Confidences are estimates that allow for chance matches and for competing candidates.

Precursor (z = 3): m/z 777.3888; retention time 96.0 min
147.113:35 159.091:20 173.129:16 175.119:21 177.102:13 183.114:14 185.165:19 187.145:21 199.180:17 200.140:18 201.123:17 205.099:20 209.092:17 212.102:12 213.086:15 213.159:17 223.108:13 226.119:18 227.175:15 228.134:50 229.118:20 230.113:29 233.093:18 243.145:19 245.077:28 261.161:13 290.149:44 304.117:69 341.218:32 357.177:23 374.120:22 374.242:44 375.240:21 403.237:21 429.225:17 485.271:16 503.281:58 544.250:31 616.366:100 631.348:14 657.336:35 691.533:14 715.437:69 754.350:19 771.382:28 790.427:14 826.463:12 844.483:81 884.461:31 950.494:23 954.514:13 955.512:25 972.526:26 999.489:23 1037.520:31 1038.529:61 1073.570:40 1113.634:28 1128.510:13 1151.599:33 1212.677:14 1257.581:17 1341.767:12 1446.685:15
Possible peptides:
1. NKWDLNIDEETQEVLENLK, very high, 99%
Mods: none
Chemical formula: C101H160N26O37
Mass error: +0.3 ppm
Backbone bonds with an ion: 15 of 18
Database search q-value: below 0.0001
Protein match: 45 kDa calcium-binding protein (SDF4, Q3ZBZ1)
Taxon: Bos taurus
Observed mass: 2329.145 Da
Interpreted peaks:
147.113 35 y1
159.091 20 imm. W
173.129 16 unassigned
175.119 21 unassigned
177.102 13 unassigned
183.114 14 unassigned
185.165 19 internal-VL-CO
187.145 21 unassigned
199.180 17 unassigned
200.140 18 internal-LN-CO
201.123 17 internal-DL-CO
205.099 20 unassigned
209.092 17 unassigned
212.102 12 internal-TQ-H2O
213.086 15 unassigned
213.159 17 internal-VL
223.108 13 unassigned
226.119 18 b2-NH3
227.175 15 unassigned
228.134 50 internal-LN
229.118 20 internal-DL
230.113 29 internal-TQ
233.093 18 unassigned
243.145 19 b2
245.077 28 internal-DE
261.161 13 unassigned
290.149 44 unassigned
304.117 69 unassigned
341.218 32 internal-LNI
357.177 23 internal-QEV
374.120 22 internal-DEE
374.242 44 y3
375.240 21 unassigned
403.237 21 unassigned
429.225 17 b3
485.271 16 y4-H2O
503.281 58 y4
544.250 31 b4
616.366 100 y5
631.348 14 unassigned
657.336 35 b5
691.533 14 unassigned
715.437 69 y6
754.350 19 b6-NH3
771.382 28 b6
790.427 14 unassigned
826.463 12 y7-H2O
844.483 81 y7
884.461 31 b7
950.494 23 unassigned
954.514 13 y8-H2O
955.512 25 y8-NH3
972.526 26 y8
999.489 23 b8
1037.520 31 unassigned
1038.529 61 unassigned
1073.570 40 y9
1113.634 28 unassigned
1128.510 13 unassigned
1151.599 33 unassigned
1212.677 14 unassigned
1257.581 17 b10
1341.767 12 unassigned
1446.685 15 y12

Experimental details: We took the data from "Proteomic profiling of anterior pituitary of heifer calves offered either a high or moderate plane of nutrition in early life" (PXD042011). The sample analysed here came from Bos taurus. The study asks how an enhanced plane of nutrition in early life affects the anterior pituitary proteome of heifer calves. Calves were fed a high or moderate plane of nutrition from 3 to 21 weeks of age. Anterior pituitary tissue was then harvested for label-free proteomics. Frozen pituitary tissue was bead-homogenised and the protein extracted, then digested with the PreOmics iST kit. Label-free LC-MS/MS used an M-Class UPLC coupled to a Q Exactive HF-X in random order. Proteins were quantified with MaxQuant. The sample: material: anterior pituitary; time: 21 weeks of age. Proteolysis was carried out with trypsin. Precursor fragmentation: HCD.